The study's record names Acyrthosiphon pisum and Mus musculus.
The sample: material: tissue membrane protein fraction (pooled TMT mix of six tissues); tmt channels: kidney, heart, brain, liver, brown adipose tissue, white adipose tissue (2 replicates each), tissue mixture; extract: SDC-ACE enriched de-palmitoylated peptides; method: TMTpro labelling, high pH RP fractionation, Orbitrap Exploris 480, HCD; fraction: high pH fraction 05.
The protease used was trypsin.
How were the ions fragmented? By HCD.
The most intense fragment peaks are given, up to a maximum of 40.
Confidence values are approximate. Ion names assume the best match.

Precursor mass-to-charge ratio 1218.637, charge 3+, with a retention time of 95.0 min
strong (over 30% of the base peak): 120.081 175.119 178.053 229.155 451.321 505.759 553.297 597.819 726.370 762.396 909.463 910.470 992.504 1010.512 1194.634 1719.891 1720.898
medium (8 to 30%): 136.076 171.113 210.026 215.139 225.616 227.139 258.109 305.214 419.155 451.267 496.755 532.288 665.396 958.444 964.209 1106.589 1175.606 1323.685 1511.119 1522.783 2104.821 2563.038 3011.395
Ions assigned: 175.119 = y1 | 451.267 = y3 | 665.396 = y5 | 1719.891 = y15 | 762.396 = b4 | 909.463 = b5 | 1010.512 = b6 | 1194.634 = b8 | 992.504 = b6-H2O | 120.081 = F immonium | 136.076 = Y immonium | 305.214 = cleaved tag
Potential peptides: {"[TMTpro]-QEEAFTLAQEVAALEPTDDNSLQALTILYR": "probable, 90%"}
Elemental formula: C155[13C]7H258N38[15N]2O55
Monoisotopic mass: 3652.8797 Da
Bonds covered: 8 of 29
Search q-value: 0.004
Taxon: Mus musculus
Stretches of unproven order: Q1-A4, L7-A8, Q9-E15, P16-L25, T26-I27, L28-Y29